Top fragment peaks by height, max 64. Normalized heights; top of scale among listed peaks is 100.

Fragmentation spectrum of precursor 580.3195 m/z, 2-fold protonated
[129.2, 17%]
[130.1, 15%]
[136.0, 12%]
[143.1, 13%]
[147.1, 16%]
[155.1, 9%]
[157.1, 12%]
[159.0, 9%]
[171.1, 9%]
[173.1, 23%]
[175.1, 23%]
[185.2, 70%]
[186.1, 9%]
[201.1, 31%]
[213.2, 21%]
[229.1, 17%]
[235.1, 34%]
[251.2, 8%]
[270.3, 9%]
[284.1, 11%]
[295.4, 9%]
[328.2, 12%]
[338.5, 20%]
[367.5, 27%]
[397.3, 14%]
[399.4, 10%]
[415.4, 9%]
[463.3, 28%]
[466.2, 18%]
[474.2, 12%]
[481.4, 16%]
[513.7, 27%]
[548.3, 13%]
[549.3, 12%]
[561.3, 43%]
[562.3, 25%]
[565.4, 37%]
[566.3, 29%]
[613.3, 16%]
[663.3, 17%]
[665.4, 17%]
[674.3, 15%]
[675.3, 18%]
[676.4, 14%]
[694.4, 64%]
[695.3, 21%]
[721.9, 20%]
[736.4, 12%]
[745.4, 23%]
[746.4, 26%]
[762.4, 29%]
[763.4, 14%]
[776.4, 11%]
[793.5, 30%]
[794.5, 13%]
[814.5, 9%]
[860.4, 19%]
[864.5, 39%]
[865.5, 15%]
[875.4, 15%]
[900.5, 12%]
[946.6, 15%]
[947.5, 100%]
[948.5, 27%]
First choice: VLSDALGEVTR, probability 99%
Modified residues: none | Formula: C49H86N14O18 | Calculated monoisotopic mass: 1158.6245 Da | Mass error: -0.0 ppm | Intensity explained: 27% | Bonds covered: 6 of 10 | Species: Mycolicibacterium smegmatis | Stretches of unproven order: V1-L2, G7-T10
Fragment ions:
[129.2, 17%] <?>
[130.1, 15%] <?>
[136.0, 12%] <?>
[143.1, 13%] <?>
[147.1, 16%] <?>
[155.1, 9%] <?>
[157.1, 12%] <y1-H2O>
[159.0, 9%] <?>
[171.1, 9%] <?>
[173.1, 23%] <?>
[175.1, 23%] <y1>
[185.2, 70%] <a2>
[186.1, 9%] <?>
[201.1, 31%] <?>
[213.2, 21%] <b2>
[229.1, 17%] <?>
[235.1, 34%] <?>
[251.2, 8%] <?>
[270.3, 9%] <?>
[284.1, 11%] <?>
[295.4, 9%] <?>
[328.2, 12%] <?>
[338.5, 20%] <?>
[367.5, 27%] <?>
[397.3, 14%] <?>
[399.4, 10%] <?>
[415.4, 9%] <?>
[463.3, 28%] <?>
[466.2, 18%] <?>
[474.2, 12%] <y9++>
[481.4, 16%] <?>
[513.7, 27%] <?>
[548.3, 13%] <?>
[549.3, 12%] <?>
[561.3, 43%] <y5>
[562.3, 25%] <?>
[565.4, 37%] <?>
[566.3, 29%] <?>
[613.3, 16%] <?>
[663.3, 17%] <?>
[665.4, 17%] <?>
[674.3, 15%] <y6>
[675.3, 18%] <?>
[676.4, 14%] <?>
[694.4, 64%] <?>
[695.3, 21%] <?>
[721.9, 20%] <?>
[736.4, 12%] <?>
[745.4, 23%] <y7>
[746.4, 26%] <?>
[762.4, 29%] <?>
[763.4, 14%] <?>
[776.4, 11%] <?>
[793.5, 30%] <?>
[794.5, 13%] <?>
[814.5, 9%] <?>
[860.4, 19%] <y8>
[864.5, 39%] <?>
[865.5, 15%] <?>
[875.4, 15%] <?>
[900.5, 12%] <?>
[946.6, 15%] <?>
[947.5, 100%] <y9>
[948.5, 27%] <y9 isotope>

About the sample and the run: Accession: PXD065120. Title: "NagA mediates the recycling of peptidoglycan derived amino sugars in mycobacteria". Source species: Mycolicibacterium smegmatis. Sample conditions: material: whole cells; medium: Middlebrook 7H9; time: mid-exponential phase (OD600 0.8); genotype: wild type. Protease for the digest: trypsin. The mass spectrometer was Orbitrap Fusion. MS2 resolution: low (0.5 m/z tolerance).